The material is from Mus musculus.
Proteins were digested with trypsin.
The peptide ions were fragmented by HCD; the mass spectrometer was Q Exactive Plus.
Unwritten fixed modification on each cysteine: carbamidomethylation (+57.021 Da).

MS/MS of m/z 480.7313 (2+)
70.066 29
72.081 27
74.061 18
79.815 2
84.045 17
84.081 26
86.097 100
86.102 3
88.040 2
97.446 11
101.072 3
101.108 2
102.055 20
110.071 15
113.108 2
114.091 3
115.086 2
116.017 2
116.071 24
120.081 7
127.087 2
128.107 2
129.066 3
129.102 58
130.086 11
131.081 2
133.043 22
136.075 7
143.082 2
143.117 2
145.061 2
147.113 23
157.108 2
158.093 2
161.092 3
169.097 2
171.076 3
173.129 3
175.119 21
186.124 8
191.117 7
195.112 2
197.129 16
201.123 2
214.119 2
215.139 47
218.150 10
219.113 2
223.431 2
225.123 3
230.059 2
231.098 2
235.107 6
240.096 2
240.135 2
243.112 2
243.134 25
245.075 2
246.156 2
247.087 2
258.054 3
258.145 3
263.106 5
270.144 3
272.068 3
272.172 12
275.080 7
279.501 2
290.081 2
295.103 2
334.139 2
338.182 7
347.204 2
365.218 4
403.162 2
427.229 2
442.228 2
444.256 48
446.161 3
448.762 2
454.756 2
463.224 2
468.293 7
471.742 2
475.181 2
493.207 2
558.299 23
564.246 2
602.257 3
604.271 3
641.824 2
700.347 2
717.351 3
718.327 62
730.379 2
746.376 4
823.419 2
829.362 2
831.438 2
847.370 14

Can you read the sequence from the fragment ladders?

At charge 2+, a precursor m/z of 480.7313 gives a neutral mass of 959.448 Da.

The y series goes from the C-terminus, and its starting value is water plus a proton (19.018):
y1 175.119: +156.101 = R
y2 246.156: +71.037 = A
y3 347.204: +101.048 = T
y4 444.256: +97.052 = P
y5 558.299: +114.043 = N
y6 718.327: +160.028 = C(+57.02)
y7 847.370: +129.043 = E
MH+ exceeds the last y ion by 113.09, corresponding to L/I

The b series is read from the N-terminus and starts from a proton (1.007):
b2 243.134: +242.127 = a gap that fits E + L/I, or K + N (order open)
b3 403.162: +160.028 = C(+57.02)

LECNPTAR, calculated mass 959.449 Da, is the peptide that was matched. The ladders do not distinguish L from I.

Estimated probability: 99%
Ion assignments:
| m/z | ion |
|---|---|
| 175.12 | y1 |
| 246.16 | y2 |
| 347.20 | y3 |
| 444.26 | y4 |
| 558.30 | y5 |
| 718.33 | y6 |
| 847.37 | y7 |
| 243.13 | b2 |
| 403.16 | b3 |
| 157.11 | y1-H2O |
| 158.09 | y1-NH3 |
| 427.23 | y4-NH3 |
| 214.12 | y4-NH3++ |
| 829.36 | y7-H2O |
| 225.12 | b2-H2O |
| 215.14 | a2 |
| 247.09 | int. CN-CO |
| 270.14 | int. PTA |
| 272.07 | int. EC-H2O |
| 275.08 | int. CN |
| 290.08 | int. EC |
| 70.07 | Imm-P |
| 74.06 | Imm-T |
| 84.05 | Imm-E-H2O |
| 86.10 | Imm-L/I |
| 102.06 | Imm-E |
| 133.04 | Imm-C(cam) |